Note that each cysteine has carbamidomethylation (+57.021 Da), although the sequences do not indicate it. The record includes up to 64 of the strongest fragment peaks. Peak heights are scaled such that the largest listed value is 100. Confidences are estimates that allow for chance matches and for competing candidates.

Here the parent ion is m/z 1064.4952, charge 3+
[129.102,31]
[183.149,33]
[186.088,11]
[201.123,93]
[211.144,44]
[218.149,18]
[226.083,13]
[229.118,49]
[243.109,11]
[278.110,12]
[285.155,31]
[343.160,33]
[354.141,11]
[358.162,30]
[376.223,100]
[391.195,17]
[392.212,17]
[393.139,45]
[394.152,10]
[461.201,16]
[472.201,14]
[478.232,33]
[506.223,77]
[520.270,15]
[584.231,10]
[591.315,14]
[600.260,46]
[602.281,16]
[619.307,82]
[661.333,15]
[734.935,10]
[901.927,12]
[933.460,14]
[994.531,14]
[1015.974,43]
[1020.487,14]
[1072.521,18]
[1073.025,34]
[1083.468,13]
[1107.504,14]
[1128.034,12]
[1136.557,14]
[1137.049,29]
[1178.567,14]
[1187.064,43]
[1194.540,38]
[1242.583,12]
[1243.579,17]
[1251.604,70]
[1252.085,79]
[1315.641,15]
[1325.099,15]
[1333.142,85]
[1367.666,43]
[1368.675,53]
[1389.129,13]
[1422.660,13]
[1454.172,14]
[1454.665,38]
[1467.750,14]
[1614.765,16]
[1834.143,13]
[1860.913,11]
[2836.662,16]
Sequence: [+42.0106]-IENQYETQITQIEHEVSSSGQEVQSSAK
Est. probability: 90%
Molecular formula: C133H211N37O54 | Monoisotopic mass: 3190.4902 Da | Mass error: -8.3 ppm | Source protein: Keratin, type I cytoskeletal 9 (KRT9, P35527) | Species: Homo sapiens
Peak assignments: 129.102 is y1-H2O; 201.123 is y2-NH3; 218.149 is y2; 392.212 is y4; 520.270 is y5; 933.460 is y9; 1015.974 is y19(2+); 1020.487 is y10; 1072.521 is y20(2+); 1073.025 is y20(2+)+i; 1107.504 is y11; 1128.034 is y21-NH3(2+); 1136.557 is y21(2+); 1137.049 is y21(2+)+i; 1178.567 is y22-NH3(2+); 1187.064 is y22(2+); 1194.540 is y12; 1242.583 is y23-H2O(2+); 1251.604 is y23(2+); 1333.142 is y24(2+); 1422.660 is y14; 1454.172 is y26(2+); 1454.665 is y26(2+)+i; 1614.765 is b13-H2O

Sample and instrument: The sample derives from Homo sapiens. Experimental condition: method: Q Exactive, LC-MS/MS. Fragmented by HCD.